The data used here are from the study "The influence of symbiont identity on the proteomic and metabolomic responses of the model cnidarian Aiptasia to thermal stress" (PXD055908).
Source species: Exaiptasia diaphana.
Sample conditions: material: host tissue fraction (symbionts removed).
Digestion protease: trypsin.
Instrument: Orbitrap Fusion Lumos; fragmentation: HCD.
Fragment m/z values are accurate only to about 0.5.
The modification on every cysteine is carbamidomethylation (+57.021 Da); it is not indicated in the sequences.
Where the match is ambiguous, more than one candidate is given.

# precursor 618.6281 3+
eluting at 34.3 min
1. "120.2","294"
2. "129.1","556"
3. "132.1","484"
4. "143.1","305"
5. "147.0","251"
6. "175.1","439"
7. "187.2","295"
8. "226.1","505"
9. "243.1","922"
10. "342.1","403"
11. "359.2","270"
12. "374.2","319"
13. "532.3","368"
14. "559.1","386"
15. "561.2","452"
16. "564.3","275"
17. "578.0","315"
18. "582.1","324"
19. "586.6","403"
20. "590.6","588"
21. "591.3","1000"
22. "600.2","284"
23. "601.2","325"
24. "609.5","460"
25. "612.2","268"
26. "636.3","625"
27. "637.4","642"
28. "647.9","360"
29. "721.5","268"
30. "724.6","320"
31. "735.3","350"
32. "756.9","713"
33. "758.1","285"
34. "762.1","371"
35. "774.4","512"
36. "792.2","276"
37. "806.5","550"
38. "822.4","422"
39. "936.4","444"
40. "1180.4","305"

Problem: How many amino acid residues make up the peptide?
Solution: It contains 16 residues.

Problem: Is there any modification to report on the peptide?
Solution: Yes, the peptide carries oxidation on M5 and oxidation on M8.

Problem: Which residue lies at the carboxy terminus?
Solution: R, that is, arginine.

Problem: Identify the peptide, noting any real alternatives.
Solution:
1) NQVAM(+15.99)NPM(+15.99)NSVFDAKR (prob. 0.99)

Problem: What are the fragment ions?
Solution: 175.1 = y1 | 374.2 = y3 | 636.3 = y5 | 735.3 = y6 | 822.4 = y7 | 936.4 = y8 | 1180.4 = y10 | 591.3 = y10^2+ | 647.9 = y11^2+ | 721.5 = y12^2+ | 756.9 = y13^2+ | 806.5 = y14^2+ | 243.1 = b2 | 342.1 = b3 | 359.2 = y6-18^2+ | 226.1 = b2-17 | 120.2 = imm(F)

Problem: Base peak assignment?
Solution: What appears at m/z 591.3 is y10^2+, namely the last 10 residues (PMNSVFDAKR), charge 2+.

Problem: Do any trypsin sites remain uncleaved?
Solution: It contains 1, located after K15.